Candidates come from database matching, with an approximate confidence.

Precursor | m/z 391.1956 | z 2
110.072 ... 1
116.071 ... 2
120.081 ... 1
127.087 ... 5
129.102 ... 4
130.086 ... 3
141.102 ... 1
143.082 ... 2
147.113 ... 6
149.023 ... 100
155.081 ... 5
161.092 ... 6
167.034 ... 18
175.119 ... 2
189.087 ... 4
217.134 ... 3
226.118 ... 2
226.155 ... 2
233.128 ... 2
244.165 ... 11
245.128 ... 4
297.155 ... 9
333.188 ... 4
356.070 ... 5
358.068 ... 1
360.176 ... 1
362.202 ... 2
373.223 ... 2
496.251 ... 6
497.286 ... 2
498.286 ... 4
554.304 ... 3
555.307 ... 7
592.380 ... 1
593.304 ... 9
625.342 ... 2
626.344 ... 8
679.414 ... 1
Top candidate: TSPYGTR
Posterior probability: 0.95
Modifications: none
Formula: C33H52N10O12
Intensity explained: 16%
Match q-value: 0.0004
From protein: R3H domain-containing protein (A0A0F7SGH6)
Taxon: Phaffia rhodozyma
Neutral mass: 780.377 Da
Order not shown by the fragments: T1-S2, G5-T6
Fragment assignments:
* 161.092 = a2
* 175.119 = y1
* 189.087 = b2
* 297.155 = y5 2+
* 333.188 = y3
* 496.251 = y4
* 593.304 = y5

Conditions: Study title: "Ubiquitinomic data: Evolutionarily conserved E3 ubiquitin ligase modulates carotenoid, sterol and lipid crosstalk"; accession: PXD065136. organism=Phaffia rhodozyma. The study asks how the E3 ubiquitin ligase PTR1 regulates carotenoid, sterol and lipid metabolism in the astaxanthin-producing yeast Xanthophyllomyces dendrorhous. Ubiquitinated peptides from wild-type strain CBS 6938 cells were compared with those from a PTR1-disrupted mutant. Sample details: strain: CBS 6938; genotype: wild type; material: cells; time: 12 h culture; extract: K-ε-GG ubiquitin remnant peptide enrichment. Proteins were proteolysed with trypsin. Fragment spectra were generated by HCD and measured on Q Exactive HF-X.